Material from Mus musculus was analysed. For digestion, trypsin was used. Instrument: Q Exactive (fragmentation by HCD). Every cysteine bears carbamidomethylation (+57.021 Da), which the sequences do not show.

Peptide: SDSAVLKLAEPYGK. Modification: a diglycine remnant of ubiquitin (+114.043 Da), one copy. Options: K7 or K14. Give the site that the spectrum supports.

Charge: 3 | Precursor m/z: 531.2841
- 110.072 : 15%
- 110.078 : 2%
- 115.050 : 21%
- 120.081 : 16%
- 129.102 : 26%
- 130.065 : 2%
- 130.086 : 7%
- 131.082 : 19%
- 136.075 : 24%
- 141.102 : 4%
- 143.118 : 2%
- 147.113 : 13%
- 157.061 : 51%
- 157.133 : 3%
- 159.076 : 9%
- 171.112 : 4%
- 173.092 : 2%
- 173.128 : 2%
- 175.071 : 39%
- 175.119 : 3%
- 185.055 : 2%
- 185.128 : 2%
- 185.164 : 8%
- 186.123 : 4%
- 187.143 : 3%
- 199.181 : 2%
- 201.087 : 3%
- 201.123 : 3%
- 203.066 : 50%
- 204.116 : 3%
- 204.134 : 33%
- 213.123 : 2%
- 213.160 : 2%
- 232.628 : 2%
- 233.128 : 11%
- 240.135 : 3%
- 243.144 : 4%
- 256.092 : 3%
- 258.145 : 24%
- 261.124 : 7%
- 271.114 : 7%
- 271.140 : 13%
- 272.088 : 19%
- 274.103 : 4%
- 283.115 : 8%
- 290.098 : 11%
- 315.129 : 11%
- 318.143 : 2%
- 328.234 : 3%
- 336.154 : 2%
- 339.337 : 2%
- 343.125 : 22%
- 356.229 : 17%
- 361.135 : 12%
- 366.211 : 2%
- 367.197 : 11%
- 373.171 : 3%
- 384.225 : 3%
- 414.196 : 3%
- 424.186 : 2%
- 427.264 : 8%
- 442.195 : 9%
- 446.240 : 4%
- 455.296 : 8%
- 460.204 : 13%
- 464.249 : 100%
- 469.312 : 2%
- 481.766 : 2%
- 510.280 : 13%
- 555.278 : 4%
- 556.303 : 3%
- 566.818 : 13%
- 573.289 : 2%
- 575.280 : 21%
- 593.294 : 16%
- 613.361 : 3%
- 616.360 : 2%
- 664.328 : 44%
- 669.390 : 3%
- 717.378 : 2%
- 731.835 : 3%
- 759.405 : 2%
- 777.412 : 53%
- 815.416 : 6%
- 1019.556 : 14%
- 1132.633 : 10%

The modification sits at K7, so the peptide is SDSAVLK[GG]LAEPYGK. The observation of y4 at 464.249, y6 at 664.328 and y7 at 777.412 is consistent with K7 and inconsistent with K14.

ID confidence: near certain, 99%
Peak labels: 129.102 -> y1-H2O, 130.086 -> y1-NH3, 131.082 -> SA-CO internal, 136.075 -> imm(Y), 143.118 -> AV-CO internal, 147.113 -> y1, 157.133 -> LA-CO internal, 159.076 -> SA internal, 171.112 -> AV internal, 173.092 -> AE-CO internal, 175.071 -> a2, 185.055 -> b2-H2O, 185.128 -> LA internal, 185.164 -> VL-CO internal, 186.123 -> y2-H2O, 201.087 -> AE internal, 203.066 -> b2, 204.134 -> y2, 213.160 -> VL internal, 232.628 -> y4 2+, 233.128 -> PY-CO internal, 240.135 -> SAV-H2O internal, 256.092 -> DSA-H2O internal, 258.145 -> SAV internal, 261.124 -> PY internal, 272.088 -> b3-H2O, 274.103 -> DSA internal, 290.098 -> b3, 318.143 -> PYG internal, 328.234 -> LK[GG]-CO internal, 343.125 -> b4-H2O, 356.229 -> LK[GG] internal, 361.135 -> b4, 367.197 -> y3, 373.171 -> DSAV internal, 427.264 -> K[GG]LA internal, 442.195 -> b5-H2O, 446.240 -> y4-H2O, 455.296 -> VLK[GG] internal, 460.204 -> b5, 464.249 -> y4, 469.312 -> LK[GG]L internal, 510.280 -> y8 2+, 555.278 -> b6-H2O, 566.818 -> y9 2+, 573.289 -> b6, 575.280 -> y5-H2O, 593.294 -> y5, 616.360 -> y10 2+, 664.328 -> y6, 759.405 -> y7-H2O, 777.412 -> y7, 1019.556 -> y8, 1132.633 -> y9